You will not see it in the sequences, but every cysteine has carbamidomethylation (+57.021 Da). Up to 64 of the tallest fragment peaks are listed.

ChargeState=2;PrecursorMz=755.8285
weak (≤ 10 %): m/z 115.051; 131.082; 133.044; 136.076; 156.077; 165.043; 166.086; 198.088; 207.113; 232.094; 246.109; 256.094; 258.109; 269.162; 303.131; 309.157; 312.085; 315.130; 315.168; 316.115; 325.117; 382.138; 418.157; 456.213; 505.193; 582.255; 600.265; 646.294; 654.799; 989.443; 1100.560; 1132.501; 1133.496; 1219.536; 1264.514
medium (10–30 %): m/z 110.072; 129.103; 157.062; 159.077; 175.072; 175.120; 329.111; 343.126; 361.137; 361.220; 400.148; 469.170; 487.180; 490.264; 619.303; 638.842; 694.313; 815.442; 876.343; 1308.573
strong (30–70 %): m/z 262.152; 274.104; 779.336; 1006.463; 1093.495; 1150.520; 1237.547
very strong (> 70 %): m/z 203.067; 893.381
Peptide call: SDASGSLNCEEVSR, almost certain
Calculated monoisotopic mass: 1509.6366 Da
Matched intensity: 77%
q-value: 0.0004
Protein's organism: Nematostella vectensis
Neutral mass: 1509.642 Da
Residues whose order the peaks leave open: S1-D2
Peaks accounted for: 131.082 internal-AS-CO, 133.044 immonium C(cam), 159.077 internal-AS, 175.072 a2, 175.120 y1, 203.067 b2, 232.094 internal-SGS, 246.109 a3, 256.094 b3-H2O, 262.152 y2, 274.104 b3, 303.131 internal-ASGS, 315.168 internal-SLN, 343.126 b4-H2O, 361.137 b4, 361.220 y3, 400.148 b5-H2O, 418.157 b5, 487.180 b6-H2O, 490.264 y4, 505.193 b6, 600.265 b7-H2O, 619.303 y5, 654.799 y12^2+, 779.336 y6, 893.381 y7, 989.443 y8-NH3, 1006.463 y8, 1093.495 y9, 1132.501 y10-H2O, 1133.496 y10-NH3, 1150.520 y10, 1219.536 y11-H2O, 1237.547 y11

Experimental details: This one is from Nematostella vectensis. Three female polyps per tube frozen in liquid nitrogen, lysed in 8 M urea/400 mM ammonium bicarbonate, centrifuged, BCA assay; 10 µg protein analysed by LC-MS/MS on Q Exactive Plus, label-free quantification, technical triplicates. Sample conditions: material: whole polyps (3 females pooled); strain: North Carolina population; treatment: control (20 °C, normal conditions). Proteins were digested with trypsin. Ions fragmented via HCD.